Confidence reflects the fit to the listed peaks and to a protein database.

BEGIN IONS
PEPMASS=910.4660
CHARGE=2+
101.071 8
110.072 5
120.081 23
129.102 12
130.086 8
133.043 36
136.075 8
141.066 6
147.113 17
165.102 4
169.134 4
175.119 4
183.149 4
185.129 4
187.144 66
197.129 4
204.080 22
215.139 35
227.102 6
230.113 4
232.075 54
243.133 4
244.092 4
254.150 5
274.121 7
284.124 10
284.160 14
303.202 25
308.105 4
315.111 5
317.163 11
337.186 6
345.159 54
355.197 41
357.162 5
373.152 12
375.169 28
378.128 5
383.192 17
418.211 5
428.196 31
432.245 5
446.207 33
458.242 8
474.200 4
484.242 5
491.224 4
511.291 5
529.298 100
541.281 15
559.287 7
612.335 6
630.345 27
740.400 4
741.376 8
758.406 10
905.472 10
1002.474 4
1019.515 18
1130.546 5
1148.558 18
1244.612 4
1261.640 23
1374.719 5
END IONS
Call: TIC(cam)AILENFQTPEGVK (confident)
Chemical formula: C80H130N20O26S
Calculated monoisotopic mass: 1818.9186 Da
Error: -0.6 ppm
Bond coverage: 13 of 15
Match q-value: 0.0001
From protein: Serine--tRNA ligase, cytoplasmic (NCU01443, Q7RWF9)
Order taken from the database: T1-I2, G14-V15
Ion assignments: 101.071 immonium Q, 120.081 immonium F, 129.102 y1-H2O, 130.086 y1-NH3, 133.043 immonium C(cam), 147.113 y1, 185.129 internal-AI, 187.144 a2, 197.129 b2-H2O, 204.080 internal-C(cam)A-CO, 215.139 b2, 227.102 internal-PE, 230.113 internal-QT, 232.075 internal-C(cam)A, 243.133 internal-LE, 244.092 internal-EN, 274.121 internal-IC(cam), 284.124 internal-PEG, 303.202 y3, 345.159 internal-IC(cam)A, 357.162 b3-H2O, 375.169 b3, 383.192 internal-PEGV, 418.211 a4, 428.196 b4-H2O, 432.245 y4, 446.207 b4, 458.242 internal-IC(cam)AI, 491.224 internal-NFQT, 511.291 y5-H2O, 529.298 y5, 541.281 b5-H2O, 559.287 b5, 612.335 y6-H2O, 630.345 y6, 740.400 y7-H2O, 741.376 y7-NH3, 758.406 y7, 905.472 y8, 1019.515 y9, 1130.546 y10-H2O, 1148.558 y10, 1244.612 y11-NH3, 1261.640 y11, 1374.719 y12

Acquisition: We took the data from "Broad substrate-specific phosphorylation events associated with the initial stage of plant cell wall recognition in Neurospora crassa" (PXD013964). Sample: Neurospora crassa. The peptides result from digestion with trypsin. Measurements were performed with Q Exactive as the instrument.